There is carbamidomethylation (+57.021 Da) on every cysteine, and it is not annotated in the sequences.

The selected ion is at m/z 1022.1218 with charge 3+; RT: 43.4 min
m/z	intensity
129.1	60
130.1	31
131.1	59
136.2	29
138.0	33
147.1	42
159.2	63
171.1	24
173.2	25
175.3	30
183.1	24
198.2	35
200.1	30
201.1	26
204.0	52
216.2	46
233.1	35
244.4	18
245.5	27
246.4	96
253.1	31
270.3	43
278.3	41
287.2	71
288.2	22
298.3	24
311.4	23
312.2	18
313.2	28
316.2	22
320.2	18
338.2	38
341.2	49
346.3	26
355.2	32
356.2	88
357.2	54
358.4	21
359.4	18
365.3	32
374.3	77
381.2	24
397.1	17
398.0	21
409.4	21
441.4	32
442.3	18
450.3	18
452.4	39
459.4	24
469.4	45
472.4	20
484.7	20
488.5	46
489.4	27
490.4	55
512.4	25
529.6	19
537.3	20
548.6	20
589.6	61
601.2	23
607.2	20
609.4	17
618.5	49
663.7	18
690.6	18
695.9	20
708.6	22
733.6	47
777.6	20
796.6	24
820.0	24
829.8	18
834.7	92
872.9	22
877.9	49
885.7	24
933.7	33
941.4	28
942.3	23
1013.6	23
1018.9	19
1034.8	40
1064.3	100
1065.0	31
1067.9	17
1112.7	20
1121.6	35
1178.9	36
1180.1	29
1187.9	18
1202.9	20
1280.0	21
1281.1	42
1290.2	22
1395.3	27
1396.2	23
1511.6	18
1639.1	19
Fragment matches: 1064.3: y19++; 246.4: y2; 834.7: y7; 374.3: b4; 287.2: b3; 159.2: b2; 131.1: a2; 490.4: y4; 618.5: y5; 469.4: b5-H2O; 147.1: y1; 1034.8: y9; 1178.9: y11; 933.7: y8; 136.2: imm Y; 1180.1: y11 isotope; 820.0: y15++; 459.4: a5; 1280.0: y12 or b24-NH3++; 472.4: y4-H2O; 1202.9: y21++
Proposed peptide: SAQSLSSYNPFEDEDDTGSTVSEKEDVK
Chance of being right: 99%
Modifications: none
Molecular formula: C127H194N32O56
Calculated monoisotopic mass: 3063.3316 Da
Precursor mass error: +3.9 ppm
Bond coverage: 14 of 27
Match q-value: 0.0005
Measured neutral mass: 3063.344 Da

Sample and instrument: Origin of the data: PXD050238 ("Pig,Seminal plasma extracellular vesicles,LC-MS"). The sample under study is from Sus scrofa domesticus. Sample conditions: strain: Yorkshire; material: seminal plasma extracellular vesicles; extract: ultracentrifugation-isolated vesicles, urea lysis, FASP trypsin digest. The digestion used trypsin. For these measurements the instrument was Orbitrap Fusion and fragmentation was done by HCD. Low-resolution MS/MS; allow 0.5 m/z on fragment masses.